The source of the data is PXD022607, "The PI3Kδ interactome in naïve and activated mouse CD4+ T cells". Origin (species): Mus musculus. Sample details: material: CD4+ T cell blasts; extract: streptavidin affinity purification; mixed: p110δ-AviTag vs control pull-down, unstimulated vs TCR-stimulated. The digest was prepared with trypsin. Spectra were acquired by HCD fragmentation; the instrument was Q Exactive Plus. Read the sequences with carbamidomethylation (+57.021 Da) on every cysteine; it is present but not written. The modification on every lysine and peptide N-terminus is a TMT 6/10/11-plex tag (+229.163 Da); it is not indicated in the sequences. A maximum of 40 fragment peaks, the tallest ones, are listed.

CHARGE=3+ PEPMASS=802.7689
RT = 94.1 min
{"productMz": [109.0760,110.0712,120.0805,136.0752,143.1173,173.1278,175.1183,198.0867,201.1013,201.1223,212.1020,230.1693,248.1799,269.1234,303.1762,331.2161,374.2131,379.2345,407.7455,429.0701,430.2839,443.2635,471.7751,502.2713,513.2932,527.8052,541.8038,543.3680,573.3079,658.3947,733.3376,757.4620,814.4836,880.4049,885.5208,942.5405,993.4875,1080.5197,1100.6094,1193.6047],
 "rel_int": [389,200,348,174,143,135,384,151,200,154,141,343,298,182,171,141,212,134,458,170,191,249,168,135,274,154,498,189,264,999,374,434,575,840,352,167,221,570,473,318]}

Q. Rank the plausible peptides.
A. {"TVLDVGAGTGILSIFCAQAGAR": "firm"}

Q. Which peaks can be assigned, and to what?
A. 120.0805 [immonium F], 173.1278 [internal LS-CO], 175.1183 [y(1)], 201.1223 [internal LS], 230.1693 [tag ion], 303.1762 [y(3)], 331.2161 [b(1)], 374.2131 [y(4)], 430.2839 [b(2)], 502.2713 [y(5)], 543.3680 [b(3)], 573.3079 [y(6)], 658.3947 [b(4)], 733.3376 [y(7)], 757.4620 [b(5)], 814.4836 [b(6)], 880.4049 [y(8)], 885.5208 [b(7)], 942.5405 [b(8)], 993.4875 [y(9)], 1080.5197 [y(10)], 1100.6094 [b(10)], 1193.6047 [y(11)]